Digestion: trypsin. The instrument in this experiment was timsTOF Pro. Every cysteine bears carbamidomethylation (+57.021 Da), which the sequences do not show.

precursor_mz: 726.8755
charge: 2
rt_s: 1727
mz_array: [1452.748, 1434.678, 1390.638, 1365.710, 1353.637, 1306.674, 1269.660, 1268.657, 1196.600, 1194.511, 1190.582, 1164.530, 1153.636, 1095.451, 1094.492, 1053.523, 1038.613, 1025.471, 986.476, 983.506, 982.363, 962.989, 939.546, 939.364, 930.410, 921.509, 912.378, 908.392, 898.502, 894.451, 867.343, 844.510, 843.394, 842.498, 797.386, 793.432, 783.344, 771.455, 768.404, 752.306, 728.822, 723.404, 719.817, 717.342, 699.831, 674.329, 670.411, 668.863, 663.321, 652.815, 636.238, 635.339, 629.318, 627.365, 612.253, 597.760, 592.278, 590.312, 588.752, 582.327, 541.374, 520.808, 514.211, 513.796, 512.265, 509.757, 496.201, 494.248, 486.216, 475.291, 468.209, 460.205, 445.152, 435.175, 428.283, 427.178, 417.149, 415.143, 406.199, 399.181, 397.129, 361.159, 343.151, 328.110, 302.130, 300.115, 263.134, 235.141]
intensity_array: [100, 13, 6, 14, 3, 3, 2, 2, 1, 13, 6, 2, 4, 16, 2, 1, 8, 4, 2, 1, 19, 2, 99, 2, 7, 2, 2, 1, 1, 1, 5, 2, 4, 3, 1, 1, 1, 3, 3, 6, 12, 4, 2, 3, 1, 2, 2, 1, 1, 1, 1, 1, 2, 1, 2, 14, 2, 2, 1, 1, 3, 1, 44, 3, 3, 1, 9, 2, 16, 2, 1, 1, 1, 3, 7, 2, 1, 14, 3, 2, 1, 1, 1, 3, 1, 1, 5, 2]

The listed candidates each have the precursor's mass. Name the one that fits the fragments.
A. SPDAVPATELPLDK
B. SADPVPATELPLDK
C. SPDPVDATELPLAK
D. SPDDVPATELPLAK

SPDDVPATELPLAK, choice D. b and y ions with a match: 5 for A, 2 for B, 13 for C and 16 for D.

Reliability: 99%
Peak identities:
428.283  y4
541.374  y5
670.411  y6
771.455  y7
842.498  y8
939.546  y9
1038.613  y10
1153.636  y11
1268.657  y12
1365.710  y13
300.115  b3
415.143  b4
514.211  b5
783.344  b8
912.378  b9
1025.471  b10
397.129  b4-H2O
496.201  b5-H2O
486.216  a5
1452.748  parent
302.130  internal-ATE
328.110  internal-PDD
427.178  internal-PDDV
512.265  internal-PATEL
1269.660  y12 M+1